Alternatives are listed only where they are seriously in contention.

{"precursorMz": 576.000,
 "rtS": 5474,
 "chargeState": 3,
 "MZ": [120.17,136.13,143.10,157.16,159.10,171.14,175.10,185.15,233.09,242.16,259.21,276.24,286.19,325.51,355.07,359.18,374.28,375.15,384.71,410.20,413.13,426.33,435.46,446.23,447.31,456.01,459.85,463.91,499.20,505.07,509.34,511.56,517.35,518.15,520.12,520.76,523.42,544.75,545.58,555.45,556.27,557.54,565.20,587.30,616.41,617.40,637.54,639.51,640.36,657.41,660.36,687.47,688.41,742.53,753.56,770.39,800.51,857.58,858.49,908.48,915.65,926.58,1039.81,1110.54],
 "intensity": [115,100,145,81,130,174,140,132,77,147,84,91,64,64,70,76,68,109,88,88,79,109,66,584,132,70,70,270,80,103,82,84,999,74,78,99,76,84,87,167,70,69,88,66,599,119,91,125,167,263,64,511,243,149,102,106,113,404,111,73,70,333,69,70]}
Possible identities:
1. LAASNAELVGLAVAAVTR, probability 99%
Mods: none
Share of listed intensity explained: 64%
Bond coverage: 12 of 17
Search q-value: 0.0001
Protein: 3-keto-5-aminohexanoate cleavage protein (TK0001_4716, A0A2N9AVC9)
Location: 242-259
Protein's organism: Methylorubrum extorquens
Residues whose order the peaks leave open: L1-A2, A3-E7
Fragment matches: y1 = 175.10; y2 = 276.24; y3 = 375.15; y4 = 446.23; y5 = 517.35; y6 = 616.41; y7 = 687.47; y8 = 800.51; y9 = 857.58; b2 = 185.15; b7 = 657.41; b8 = 770.39; b9++ = 435.46; b10 = 926.58; b10++ = 463.91; b11++ = 520.76; b12 = 1110.54; b7-NH3 = 640.36; b9-H2O++ = 426.33; b10-H2O = 908.48; b11-H2O++ = 511.56; a2 or y1-H2O = 157.16; y2-NH3 or y5++ = 259.21; y4 isotope = 447.31; y6 isotope = 617.40; y7 isotope = 688.41; y9 isotope = 858.49

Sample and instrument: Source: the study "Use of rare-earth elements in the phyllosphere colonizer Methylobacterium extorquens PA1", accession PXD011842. The sample derives from Methylorubrum extorquens PA1. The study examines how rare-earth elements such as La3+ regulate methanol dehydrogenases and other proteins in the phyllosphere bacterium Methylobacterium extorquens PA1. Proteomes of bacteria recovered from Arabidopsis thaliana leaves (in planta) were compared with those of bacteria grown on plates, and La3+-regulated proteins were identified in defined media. Recorded for this sample: strain: PA1; material: bacterial cells. enzyme=trypsin. The instrument in this experiment was Orbitrap Fusion; ions were fragmented by HCD. MS2 resolution: low (0.5 m/z tolerance).